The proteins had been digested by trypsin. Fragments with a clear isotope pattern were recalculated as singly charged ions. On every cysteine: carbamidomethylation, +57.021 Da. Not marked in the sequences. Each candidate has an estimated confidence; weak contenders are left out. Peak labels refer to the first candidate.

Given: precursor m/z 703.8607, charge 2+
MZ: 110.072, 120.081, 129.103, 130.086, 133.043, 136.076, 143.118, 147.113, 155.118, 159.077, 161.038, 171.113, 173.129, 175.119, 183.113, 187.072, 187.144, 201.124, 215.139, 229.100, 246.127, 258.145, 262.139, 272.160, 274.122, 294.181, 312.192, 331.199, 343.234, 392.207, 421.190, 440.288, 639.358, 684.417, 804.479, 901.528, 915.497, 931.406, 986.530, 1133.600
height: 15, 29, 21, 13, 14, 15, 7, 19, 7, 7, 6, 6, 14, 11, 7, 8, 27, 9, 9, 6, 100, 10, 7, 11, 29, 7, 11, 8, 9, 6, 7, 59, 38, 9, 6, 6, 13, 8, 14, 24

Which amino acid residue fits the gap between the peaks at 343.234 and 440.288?
The interval measures 97.054 and matches proline (P), residue mass 97.053.

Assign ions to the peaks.
y1 +K 147.113
y3 +PV 343.234
y4 +P 440.288
y9 915.497
y10 +A 986.530
y11 +F 1133.600
b2 +CI 274.122
b3 +F 421.190
y1-H2O 129.103
y1-NH3 130.086
a1 133.043
a2 246.127
int. AS 159.077
int. PPV 294.181
F immonium 120.081

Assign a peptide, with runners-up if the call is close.
CIFASGSPFPPVK
Certainty: 99%
Other candidates: none